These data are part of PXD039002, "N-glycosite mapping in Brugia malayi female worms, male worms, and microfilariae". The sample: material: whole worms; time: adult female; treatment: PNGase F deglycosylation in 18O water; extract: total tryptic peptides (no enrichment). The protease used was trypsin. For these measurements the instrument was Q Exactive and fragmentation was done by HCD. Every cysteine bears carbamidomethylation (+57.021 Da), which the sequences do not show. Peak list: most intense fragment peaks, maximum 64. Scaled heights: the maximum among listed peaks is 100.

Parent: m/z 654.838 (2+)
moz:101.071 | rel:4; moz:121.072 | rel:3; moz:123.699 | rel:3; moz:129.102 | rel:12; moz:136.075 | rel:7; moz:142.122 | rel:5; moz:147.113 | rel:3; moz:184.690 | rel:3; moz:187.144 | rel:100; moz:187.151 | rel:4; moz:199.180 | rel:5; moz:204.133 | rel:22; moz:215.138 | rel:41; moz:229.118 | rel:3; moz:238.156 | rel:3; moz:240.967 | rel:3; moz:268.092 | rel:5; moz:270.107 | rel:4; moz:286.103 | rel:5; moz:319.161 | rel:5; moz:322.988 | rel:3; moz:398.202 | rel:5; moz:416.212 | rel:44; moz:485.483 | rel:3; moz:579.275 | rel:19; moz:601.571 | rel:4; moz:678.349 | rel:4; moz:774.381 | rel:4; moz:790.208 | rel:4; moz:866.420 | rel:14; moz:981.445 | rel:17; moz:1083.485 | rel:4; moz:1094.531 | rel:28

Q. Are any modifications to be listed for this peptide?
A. Negative.

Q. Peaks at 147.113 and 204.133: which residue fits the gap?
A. The gap amounts to 57.020; the matching residue is glycine (G) at residue mass 57.021.

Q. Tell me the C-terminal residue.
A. The residue is lysine (K).

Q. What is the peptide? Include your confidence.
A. TLIDSTVYPDGK
Confidence: 99%

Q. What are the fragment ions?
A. 147.113 -> y1, 204.133 -> y2, 319.161 -> y3, 416.212 -> y4, 579.275 -> y5, 678.349 -> y6, 866.420 -> y8, 981.445 -> y9, 1094.531 -> y10, 215.138 -> b2, 129.102 -> y1-H2O, 398.202 -> y4-H2O, 187.144 -> a2, 229.118 -> internal ID, 270.107 -> internal PDG, 136.075 -> Y immonium